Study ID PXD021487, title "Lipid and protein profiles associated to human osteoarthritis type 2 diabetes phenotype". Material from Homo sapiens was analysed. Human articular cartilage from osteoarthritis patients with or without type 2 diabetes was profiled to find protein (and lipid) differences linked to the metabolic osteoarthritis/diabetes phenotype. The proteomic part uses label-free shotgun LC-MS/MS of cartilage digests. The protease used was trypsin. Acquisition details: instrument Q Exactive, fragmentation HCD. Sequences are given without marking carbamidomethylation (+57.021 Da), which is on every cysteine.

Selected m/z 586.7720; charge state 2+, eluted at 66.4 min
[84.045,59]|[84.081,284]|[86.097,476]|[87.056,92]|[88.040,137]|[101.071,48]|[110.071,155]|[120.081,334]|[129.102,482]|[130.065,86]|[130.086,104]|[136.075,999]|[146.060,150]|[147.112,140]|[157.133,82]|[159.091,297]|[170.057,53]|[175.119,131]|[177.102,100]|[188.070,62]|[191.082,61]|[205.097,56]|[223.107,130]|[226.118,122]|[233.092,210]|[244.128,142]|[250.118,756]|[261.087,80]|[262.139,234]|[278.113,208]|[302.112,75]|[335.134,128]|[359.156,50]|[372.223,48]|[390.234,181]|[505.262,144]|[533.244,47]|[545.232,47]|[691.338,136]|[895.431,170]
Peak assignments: {"84.08": "imm. K-NH3", "87.06": "a1", "88.04": "imm. D", "120.08": "imm. F", "129.10": "y1-H2O", "130.09": "y1-NH3", "136.08": "imm. Y", "147.11": "y1", "159.09": "imm. W", "177.10": "internal GF-CO", "205.10": "internal GF", "244.13": "y2-H2O", "250.12": "a2", "261.09": "b2-NH3", "262.14": "y2", "278.11": "b2", "302.11": "internal WD", "335.13": "b3", "359.16": "internal DKD", "372.22": "y3-H2O", "390.23": "y3", "505.26": "y4", "545.23": "internal WDKD", "691.34": "y5", "895.43": "y7"}
Candidates, best first:
1. NYGFWDKDK 99%
Calculated monoisotopic mass: 1171.5298 Da
Bonds covered: 7 of 8
Taxon: Homo sapiens
Measured neutral mass: 1171.529 Da